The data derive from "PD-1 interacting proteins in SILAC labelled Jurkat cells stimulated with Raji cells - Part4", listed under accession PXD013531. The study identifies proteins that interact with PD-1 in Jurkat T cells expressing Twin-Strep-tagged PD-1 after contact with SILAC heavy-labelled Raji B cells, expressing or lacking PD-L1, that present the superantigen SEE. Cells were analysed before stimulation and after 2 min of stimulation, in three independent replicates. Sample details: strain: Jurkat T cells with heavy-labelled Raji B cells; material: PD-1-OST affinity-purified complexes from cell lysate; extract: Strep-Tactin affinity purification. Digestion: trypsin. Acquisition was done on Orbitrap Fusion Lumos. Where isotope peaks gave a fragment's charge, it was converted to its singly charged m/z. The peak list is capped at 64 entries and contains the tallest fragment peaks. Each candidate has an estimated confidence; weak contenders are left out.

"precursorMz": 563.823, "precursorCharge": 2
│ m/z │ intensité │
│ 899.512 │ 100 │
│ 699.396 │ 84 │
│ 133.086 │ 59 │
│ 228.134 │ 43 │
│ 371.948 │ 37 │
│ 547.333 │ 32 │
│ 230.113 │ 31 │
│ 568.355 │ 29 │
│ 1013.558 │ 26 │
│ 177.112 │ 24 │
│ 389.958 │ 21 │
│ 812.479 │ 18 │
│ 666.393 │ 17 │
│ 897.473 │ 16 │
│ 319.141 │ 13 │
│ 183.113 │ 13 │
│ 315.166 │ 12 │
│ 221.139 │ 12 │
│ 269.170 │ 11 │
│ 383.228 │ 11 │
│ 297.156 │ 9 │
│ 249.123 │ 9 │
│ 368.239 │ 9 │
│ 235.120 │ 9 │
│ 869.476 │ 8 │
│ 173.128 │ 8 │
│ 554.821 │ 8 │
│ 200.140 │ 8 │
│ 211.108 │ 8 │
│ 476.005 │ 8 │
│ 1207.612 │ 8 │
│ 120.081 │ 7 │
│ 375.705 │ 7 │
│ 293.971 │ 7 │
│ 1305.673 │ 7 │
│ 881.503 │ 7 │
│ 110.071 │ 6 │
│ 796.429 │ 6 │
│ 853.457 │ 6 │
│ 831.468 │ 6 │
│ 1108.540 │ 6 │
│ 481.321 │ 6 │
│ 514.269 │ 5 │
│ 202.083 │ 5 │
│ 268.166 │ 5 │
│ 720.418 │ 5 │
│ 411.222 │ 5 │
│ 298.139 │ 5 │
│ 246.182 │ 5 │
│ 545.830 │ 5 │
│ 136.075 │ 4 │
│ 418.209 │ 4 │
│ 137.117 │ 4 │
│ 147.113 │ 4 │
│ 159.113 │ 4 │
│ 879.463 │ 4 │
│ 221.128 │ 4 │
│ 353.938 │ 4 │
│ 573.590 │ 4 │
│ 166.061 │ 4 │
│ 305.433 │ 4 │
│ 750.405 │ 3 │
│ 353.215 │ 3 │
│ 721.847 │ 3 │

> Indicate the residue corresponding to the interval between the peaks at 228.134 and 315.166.
Here the gap is 87.032, a match for serine (S) with its residue mass of 87.032.

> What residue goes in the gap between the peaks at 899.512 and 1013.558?
Gap 114.046: asparagine (N), residue mass 114.043.

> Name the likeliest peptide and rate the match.
1. LNSLMSLVNK[Label:13C(6)15N(2)] - confident, 99%

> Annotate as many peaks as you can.
269.17 y2; 368.24 y3; 481.32 y4; 568.36 y5; 699.40 y6; 812.48 y7; 899.51 y8; 1013.56 y9; 228.13 b2; 315.17 b3; 137.12 y1-H2O; 881.50 y8-H2O; 211.11 b2-NH3; 297.16 b3-H2O; 298.14 b3-NH3; 411.22 b4-NH3; 200.14 a2; 554.82 prec-H2O 2+; 202.08 NS internal

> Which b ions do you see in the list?
b2 and b3.

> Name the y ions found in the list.
y2, y3, y4, y5, y6, y7, y8 and y9.

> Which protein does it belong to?
26S proteasome non-ATPase regulatory subunit 12 (PSMD12, O00232), residues 432 to 441.